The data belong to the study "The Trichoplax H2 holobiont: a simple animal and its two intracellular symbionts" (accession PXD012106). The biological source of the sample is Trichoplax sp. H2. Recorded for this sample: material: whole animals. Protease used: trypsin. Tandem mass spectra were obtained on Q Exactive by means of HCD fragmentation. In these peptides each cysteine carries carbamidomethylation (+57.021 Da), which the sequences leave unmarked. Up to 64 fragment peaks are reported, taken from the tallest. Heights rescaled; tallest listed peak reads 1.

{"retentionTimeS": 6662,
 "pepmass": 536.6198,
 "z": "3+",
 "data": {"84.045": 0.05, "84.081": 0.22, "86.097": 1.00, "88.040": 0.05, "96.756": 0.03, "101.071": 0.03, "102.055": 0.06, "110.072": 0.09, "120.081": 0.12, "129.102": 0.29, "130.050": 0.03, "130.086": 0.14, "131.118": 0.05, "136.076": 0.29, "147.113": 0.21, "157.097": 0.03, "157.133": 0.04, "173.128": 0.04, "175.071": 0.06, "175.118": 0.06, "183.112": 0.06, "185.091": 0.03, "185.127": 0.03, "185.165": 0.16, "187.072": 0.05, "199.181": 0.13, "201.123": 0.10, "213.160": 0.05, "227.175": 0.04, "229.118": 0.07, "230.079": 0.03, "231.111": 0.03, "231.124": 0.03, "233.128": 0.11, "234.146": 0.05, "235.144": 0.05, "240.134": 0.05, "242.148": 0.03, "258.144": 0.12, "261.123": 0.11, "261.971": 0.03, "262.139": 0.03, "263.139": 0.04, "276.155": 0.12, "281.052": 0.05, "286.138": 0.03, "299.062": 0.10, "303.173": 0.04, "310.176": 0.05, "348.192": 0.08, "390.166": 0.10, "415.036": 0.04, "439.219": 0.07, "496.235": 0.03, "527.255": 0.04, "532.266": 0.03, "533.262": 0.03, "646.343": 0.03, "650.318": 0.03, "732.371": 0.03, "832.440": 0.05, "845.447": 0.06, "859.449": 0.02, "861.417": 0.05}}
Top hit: DSSIKHPSLYAVYK - 0.60
Neutral mass: 1606.838 Da
Identified fragments:
  84.081 imm(K-NH3)
  86.097 imm(L/I)
  88.040 a1
  110.072 imm(H)
  129.102 y1-H2O
  130.086 y1-NH3
  136.076 imm(Y)
  147.113 y1
  175.071 a2
  310.176 y2
  348.192 int. LYA
  650.318 b6-H2O